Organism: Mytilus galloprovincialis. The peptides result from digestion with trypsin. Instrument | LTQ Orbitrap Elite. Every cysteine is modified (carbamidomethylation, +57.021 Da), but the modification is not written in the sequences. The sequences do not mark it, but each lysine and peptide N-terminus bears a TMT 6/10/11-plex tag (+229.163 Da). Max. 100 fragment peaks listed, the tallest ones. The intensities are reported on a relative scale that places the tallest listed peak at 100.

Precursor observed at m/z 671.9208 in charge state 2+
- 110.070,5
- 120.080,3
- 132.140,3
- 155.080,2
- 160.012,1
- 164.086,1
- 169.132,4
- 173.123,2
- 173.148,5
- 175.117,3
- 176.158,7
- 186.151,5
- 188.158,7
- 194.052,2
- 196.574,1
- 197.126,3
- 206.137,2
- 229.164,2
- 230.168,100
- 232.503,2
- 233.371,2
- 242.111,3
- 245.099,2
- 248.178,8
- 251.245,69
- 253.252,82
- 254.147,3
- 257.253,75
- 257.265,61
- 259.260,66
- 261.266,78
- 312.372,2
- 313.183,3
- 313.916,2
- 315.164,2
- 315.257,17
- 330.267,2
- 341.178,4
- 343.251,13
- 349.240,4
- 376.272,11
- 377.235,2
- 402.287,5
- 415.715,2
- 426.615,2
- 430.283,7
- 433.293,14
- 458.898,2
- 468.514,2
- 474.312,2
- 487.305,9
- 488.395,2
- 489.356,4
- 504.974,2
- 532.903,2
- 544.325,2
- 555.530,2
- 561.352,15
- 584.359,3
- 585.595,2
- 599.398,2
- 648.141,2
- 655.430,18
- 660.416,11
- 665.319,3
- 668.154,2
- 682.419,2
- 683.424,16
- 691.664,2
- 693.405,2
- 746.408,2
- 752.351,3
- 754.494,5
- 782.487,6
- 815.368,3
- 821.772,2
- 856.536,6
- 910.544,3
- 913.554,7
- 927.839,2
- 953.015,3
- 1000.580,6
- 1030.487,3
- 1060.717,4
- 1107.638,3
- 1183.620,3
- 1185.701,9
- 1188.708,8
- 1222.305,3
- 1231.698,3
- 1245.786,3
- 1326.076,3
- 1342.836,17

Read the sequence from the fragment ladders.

For precursor m/z 671.9208 and charge 2+: neutral mass 1341.827 Da.

y fragments, read from the C-terminus, starting with one water and one proton (19.018):
y1 376.272: +357.254 = K(+229.16)
y2 433.293: +57.021 = G
y3 561.352: +128.059 = Q
y4 660.416: +99.064 = V
y6 856.536: +196.120 = a gap, perhaps P + V
y7 913.554: +57.018 = G
y8 1000.580: +87.026 = S
Between the last y ion and the whole peptide (MH+): 342.25 = L/I with the terminal +229.16

b ladder (N-terminus first), start = proton (1.007):
b1 343.251: +342.244 = L/I with the terminal +229.16
b2 430.283: +87.032 = S
b3 487.305: +57.022 = G
b4 584.359: +97.054 = P
b5 683.424: +99.065 = V
b6 782.487: +99.063 = V
b7 910.544: +128.057 = Q
The last b ion falls 414.28 short of MH+ minus water, which corresponds to a gap, perhaps G + K(+229.16)

Matched peptide: LSGPVVQGK. Calculated mass: 1341.839 Da. The masses do not tell L from I, so that choice is not read from the ladders.

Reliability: 99%
Ion assignments: y1 at 376.272, y2 at 433.293, y3 at 561.352, y4 at 660.416, y6 at 856.536, y7 at 913.554, y8 at 1000.580, b1 at 343.251, b2 at 430.283, b3 at 487.305, b4 at 584.359, b5 at 683.424, b6 at 782.487, b7 at 910.544, y3-NH3 at 544.325, a1 at 315.257, a2 at 402.287, a5 at 655.430, a6 at 754.494, precursor at 1342.836, cleaved tag at 230.168